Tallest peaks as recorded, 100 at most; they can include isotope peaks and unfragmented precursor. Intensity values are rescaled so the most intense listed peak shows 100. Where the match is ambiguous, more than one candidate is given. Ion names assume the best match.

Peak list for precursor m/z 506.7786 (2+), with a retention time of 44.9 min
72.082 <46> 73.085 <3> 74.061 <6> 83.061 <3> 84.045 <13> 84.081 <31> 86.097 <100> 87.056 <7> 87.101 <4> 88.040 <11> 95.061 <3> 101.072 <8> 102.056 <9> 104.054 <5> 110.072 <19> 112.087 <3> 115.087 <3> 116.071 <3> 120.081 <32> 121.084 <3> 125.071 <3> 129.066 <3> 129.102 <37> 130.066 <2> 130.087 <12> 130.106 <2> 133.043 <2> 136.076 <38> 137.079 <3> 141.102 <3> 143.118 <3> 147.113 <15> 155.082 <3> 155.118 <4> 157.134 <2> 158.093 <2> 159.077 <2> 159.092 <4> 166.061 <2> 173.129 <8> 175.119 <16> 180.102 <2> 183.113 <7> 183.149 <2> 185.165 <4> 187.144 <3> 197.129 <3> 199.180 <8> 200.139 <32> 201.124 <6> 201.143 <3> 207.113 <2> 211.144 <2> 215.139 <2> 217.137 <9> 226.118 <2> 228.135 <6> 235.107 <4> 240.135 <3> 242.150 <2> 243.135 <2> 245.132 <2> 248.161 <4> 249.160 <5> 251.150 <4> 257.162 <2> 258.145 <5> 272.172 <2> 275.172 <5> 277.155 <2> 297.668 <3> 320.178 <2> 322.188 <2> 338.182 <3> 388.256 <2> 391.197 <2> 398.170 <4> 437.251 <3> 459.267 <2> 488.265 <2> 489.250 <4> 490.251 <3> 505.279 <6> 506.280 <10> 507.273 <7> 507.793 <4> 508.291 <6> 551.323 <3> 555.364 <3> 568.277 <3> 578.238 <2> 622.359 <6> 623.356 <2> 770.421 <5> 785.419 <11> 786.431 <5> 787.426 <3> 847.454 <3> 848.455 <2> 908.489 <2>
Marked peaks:
147.113  y1 +K
275.172  y2 +Q
388.256  y3 +I
551.323  y4 +Y
622.359  y5 +A
785.419  y6 +Y
228.135  b2 +NL
391.197  b3 +Y
129.102  y1-H2O
130.087  y1-NH3
257.162  y2-H2O
258.145  y2-NH3
87.056  a1
200.139  a2
398.170  int(YAY)
84.045  Imm-Q-NH3
84.081  Imm-K-NH3
86.097  Imm-L/I
101.072  Imm-Q
136.076  Imm-Y
87.101  Imm-L/I isotope
130.106  y1-H2O isotope
137.079  Imm-Y isotope
201.143  a2 isotope
ID: NLYAYIQK (99%)
Molecular formula: C48H73N11O13
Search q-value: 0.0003
Neutral mass: 1011.543 Da
Order not fixed by the main ion series: N1-L2

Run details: Species in the dataset: Homo sapiens and Mus musculus. PSD fractionation (sucrose/Triton/deoxycholate) or antibody immunoprecipitation from cortex lysate; SDS-PAGE, gel slices trypsin-digested, peptides extracted, stage-tip desalting; nanoLC (EASY-nLC1200) on Q Exactive Plus Orbitrap. The sample: strain: hiPSC-derived induced neurons; material: induced neurons; time: 3 weeks; extract: postsynaptic density fraction. Digestion of the proteins employed trypsin. Spectra were acquired by HCD fragmentation.